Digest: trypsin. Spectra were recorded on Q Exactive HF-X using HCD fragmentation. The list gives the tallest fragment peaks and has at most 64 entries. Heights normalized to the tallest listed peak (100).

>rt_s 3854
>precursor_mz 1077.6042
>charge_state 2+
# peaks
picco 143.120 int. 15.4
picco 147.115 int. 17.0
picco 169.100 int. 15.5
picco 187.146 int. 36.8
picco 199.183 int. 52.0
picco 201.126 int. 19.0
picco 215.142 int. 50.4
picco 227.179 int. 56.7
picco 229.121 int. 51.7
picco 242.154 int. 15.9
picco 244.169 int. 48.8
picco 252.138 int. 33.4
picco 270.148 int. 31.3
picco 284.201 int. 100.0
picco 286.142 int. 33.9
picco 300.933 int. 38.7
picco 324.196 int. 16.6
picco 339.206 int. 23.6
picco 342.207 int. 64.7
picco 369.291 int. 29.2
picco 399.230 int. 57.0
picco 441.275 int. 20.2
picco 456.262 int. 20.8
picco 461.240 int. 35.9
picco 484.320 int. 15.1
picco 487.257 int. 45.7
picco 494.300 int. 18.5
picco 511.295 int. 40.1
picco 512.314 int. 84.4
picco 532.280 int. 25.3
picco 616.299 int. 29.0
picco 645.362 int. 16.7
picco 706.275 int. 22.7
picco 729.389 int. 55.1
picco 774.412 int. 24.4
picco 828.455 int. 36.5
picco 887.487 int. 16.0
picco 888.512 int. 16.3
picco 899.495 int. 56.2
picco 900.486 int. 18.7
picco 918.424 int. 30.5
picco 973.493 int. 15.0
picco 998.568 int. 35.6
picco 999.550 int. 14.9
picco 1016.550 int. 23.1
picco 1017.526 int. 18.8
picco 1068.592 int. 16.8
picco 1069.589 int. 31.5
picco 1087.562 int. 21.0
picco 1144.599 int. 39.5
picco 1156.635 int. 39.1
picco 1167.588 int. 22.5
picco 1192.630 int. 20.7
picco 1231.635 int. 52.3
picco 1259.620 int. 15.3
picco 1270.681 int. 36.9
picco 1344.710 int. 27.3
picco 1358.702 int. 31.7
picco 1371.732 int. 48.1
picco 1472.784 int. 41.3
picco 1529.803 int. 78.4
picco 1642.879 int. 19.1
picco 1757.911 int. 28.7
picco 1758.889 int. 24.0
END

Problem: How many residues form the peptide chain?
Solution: 22 residues long.

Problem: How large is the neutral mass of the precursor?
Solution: 2153.194 Da, obtained as 2 × (m/z − 1.00728).

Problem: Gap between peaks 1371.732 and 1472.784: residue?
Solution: Here the gap is 101.052, a match for threonine (T) with its residue mass of 101.048.

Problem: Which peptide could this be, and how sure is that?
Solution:
* IIGIDLGTTNSAVAVLEGGEPK, confident, 99%

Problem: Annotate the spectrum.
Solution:
147.115  y1
244.169  y2
487.257  y5
616.299  y6
729.389  y7
828.455  y8
899.495  y9
1270.681  y13
1371.732  y14
1472.784  y15
1529.803  y16
1642.879  y17
1757.911  y18
227.179  b2
284.201  b3
512.314  b5
998.568  b10
1156.635  b12
494.300  b5-H2O
199.183  a2
484.320  a5
1068.592  prec-H2O++
201.126  int. ID-CO
229.121  int. ID
242.154  int. AVA
286.142  int. GID
342.207  int. IDL
399.230  int. IGID